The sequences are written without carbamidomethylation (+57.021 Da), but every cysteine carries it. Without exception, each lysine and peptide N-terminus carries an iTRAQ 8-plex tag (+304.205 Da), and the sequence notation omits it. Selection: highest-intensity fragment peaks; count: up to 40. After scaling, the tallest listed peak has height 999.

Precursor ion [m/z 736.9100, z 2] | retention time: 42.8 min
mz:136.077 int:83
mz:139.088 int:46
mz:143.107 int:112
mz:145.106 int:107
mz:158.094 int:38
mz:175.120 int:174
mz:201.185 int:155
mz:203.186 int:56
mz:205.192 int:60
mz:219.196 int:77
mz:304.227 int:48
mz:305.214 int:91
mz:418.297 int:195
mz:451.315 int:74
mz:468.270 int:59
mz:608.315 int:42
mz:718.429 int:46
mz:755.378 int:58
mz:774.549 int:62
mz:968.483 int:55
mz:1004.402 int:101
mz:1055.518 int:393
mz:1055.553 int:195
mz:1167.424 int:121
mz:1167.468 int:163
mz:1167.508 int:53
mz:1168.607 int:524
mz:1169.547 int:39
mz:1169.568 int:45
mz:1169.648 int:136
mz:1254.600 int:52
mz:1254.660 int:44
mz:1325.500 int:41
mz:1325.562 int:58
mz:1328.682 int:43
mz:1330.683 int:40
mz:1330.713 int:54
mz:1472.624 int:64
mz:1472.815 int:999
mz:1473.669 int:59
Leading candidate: ISNVFTNAFR
Assignment confidence: very strong
Other possibilities: none found
Modified residues: only the fixed ones; Calculated mass: 1471.8090 Da; Explained intensity: 41%; Bonds covered: 5 of 9; Residues the ladder does not order: N3-V4, T6-F9
Annotated peaks:
175.120 → y1+
608.315 → y5+
755.378 → y6+
968.483 → y8+
1055.518 → y9+
418.297 → b1+
718.429 → b4+
158.094 → y1-NH3+
1472.815 → parent+

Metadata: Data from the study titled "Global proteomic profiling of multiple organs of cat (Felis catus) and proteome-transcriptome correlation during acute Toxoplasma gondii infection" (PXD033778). Species: Felis catus. Experimental condition: time: 7 days post-infection. Peptides were generated by digestion with trypsin. Analysis was carried out on TripleTOF 5600.